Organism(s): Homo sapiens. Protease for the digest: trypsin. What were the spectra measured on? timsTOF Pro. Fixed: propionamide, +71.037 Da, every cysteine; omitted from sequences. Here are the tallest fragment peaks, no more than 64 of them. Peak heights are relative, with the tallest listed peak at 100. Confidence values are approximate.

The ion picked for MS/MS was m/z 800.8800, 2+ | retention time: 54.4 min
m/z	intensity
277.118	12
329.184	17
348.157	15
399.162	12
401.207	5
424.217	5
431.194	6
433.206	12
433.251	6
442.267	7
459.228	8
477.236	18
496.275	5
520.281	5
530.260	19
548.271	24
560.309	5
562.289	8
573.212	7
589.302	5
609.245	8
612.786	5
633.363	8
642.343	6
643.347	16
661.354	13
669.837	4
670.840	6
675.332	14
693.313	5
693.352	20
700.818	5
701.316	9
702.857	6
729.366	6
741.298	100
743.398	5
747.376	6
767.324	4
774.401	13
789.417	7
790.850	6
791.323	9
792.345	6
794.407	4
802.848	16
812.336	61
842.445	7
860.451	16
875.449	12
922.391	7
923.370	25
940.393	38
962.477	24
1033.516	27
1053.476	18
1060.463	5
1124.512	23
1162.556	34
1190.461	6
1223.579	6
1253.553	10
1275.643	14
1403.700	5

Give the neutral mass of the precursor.
1599.745 Da, where the mass equals 2 times (m/z − 1.00728).

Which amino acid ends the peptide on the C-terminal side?
Asparagine, N.

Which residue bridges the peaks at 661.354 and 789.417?
Difference 128.063, in line with glutamine (Q) (residue mass 128.059).

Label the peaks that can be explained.
y3 399.162
y4 573.212
y6 741.298
y7 812.336
y8 940.393
y9 1053.476
y10 1124.512
y11 1253.553
y12++ 700.818
b4 477.236
b5 548.271
b6 661.354
b7 789.417
b8 860.451
y8-H2O 922.391
y8-NH3 923.370
b4-H2O 459.228
b5-H2O 530.260
b6-H2O 643.347
b8-H2O 842.445
a6 633.363
internal FE 277.118
internal FEA 348.157
internal PACHE 609.245

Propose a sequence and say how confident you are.
TVFEALQAPACHEN - 99%

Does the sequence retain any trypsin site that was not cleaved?
Zero missed sites.

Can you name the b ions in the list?
b4, b5, b6, b7 and b8.

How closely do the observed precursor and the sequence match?
Using the theoretical m/z of 800.8748, one obtains an error of +6.4 ppm.